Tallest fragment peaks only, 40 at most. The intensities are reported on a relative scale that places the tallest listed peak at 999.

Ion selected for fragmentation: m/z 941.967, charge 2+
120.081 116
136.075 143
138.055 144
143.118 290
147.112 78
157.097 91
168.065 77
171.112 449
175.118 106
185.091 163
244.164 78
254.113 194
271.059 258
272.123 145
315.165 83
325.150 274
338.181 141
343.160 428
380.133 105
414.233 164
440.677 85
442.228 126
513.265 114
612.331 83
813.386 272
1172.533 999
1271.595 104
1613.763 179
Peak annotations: 120.081: imm F, 136.075: imm Y, 143.118: a2, 157.097: int. PS-CO, 171.112: b2, 175.118: y1, 185.091: int. PS, 254.113: int. PSS-H2O, 272.123: int. PSS, 338.181: y2, 343.160: int. PSSA, 442.228: int. PSSAV, 612.331: b7, 813.386: y6, 1172.533: y9, 1271.595: y10, 1613.763: y14
Suggested sequence: AVVPSSAVPFDFQAEYR
ID confidence: 90%
Close rivals: none close
Elemental formula: C87H127N21O26 | From protein: Deoxyribonuclease-1 (Dnase1, P21704) | Protein's organism: Rattus norvegicus | Precursor neutral mass: 1881.919 Da | Termini: one end was not made by the enzyme

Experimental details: Sampled organism(s): Rattus norvegicus. Conditions of this sample: method: nanoLC-MS/MS, data-dependent acquisition, label-free. The protease used was trypsin.